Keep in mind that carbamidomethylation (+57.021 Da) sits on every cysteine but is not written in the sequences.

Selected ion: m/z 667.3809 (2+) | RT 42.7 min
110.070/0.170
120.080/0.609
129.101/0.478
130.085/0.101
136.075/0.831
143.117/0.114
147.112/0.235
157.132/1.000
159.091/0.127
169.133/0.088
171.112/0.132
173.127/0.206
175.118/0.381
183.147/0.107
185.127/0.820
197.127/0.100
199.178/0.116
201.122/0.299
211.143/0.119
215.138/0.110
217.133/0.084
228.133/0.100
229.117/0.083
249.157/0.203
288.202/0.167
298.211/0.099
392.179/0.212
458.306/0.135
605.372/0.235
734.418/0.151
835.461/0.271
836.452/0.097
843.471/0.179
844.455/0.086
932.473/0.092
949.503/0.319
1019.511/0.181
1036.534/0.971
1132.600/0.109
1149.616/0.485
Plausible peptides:
* AILSNTEFGILR: 0.99
Mods: none | Elemental formula: C60H100N16O18 | Calculated monoisotopic mass: 1332.7402 Da | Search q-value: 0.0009 | Order not shown by the fragments: A1-I2, G9-I10
Marked peaks: 157.132 (a2); 1036.534 (y9); 185.127 (b2); 120.080 (immonium F); 1149.616 (y10); 175.118 (y1); 949.503 (y8); 201.122 (int. LS); 835.461 (y7); 605.372 (y5); 173.127 (int. LS-CO); 1019.511 (y9-NH3); 288.202 (y2); 734.418 (y6); 458.306 (y4); 171.112 (int. GI); 143.117 (int. GI-CO); 1132.600 (y10-NH3); 298.211 (b3); 932.473 (y8-NH3)

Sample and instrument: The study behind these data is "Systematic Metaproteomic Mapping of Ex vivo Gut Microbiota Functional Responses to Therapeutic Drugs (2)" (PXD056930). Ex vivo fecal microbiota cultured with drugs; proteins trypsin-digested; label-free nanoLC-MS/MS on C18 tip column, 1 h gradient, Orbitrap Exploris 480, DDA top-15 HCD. Enzymatic digestion was performed using trypsin. Instrument and fragmentation method: Orbitrap Exploris 480, HCD.